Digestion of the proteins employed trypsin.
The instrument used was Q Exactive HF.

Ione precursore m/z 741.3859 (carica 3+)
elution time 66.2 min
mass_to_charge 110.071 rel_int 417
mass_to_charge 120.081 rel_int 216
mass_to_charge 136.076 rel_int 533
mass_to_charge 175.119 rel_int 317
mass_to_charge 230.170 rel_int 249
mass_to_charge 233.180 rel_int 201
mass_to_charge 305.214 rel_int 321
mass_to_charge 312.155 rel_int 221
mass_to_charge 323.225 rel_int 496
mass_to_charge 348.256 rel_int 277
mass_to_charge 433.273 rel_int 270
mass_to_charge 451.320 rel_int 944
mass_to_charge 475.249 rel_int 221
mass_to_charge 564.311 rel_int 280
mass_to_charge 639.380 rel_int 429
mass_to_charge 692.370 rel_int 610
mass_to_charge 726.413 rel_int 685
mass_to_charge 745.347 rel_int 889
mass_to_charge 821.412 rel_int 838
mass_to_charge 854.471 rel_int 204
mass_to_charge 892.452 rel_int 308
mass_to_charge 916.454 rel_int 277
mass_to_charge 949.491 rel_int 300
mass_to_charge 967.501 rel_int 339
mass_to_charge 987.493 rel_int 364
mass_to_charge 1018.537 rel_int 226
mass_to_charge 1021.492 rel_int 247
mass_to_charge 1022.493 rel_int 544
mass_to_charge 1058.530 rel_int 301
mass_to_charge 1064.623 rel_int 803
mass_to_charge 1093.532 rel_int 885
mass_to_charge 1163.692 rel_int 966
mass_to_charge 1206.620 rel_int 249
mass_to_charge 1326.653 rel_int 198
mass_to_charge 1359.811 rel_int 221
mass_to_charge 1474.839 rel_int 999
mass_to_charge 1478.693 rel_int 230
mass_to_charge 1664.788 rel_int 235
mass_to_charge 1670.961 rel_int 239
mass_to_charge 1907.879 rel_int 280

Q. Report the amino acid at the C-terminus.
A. K, lysine.

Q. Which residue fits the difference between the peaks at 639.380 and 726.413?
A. The separation is 87.033, consistent with serine (S) at residue mass 87.032.

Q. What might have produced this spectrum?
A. (+304.21)-QMQEAEAIYQSGMK(+304.21)
Probability: 0.99

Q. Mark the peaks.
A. 136.08 [imm Y]; 305.21 [whole tag]; 433.27 [b1+]; 451.32 [y1+]; 564.31 [b2+]; 639.38 [y3+]; 692.37 [b3+]; 726.41 [y4+]; 821.41 [b4+]; 854.47 [y5+]; 892.45 [b5+]; 1021.49 [b6+]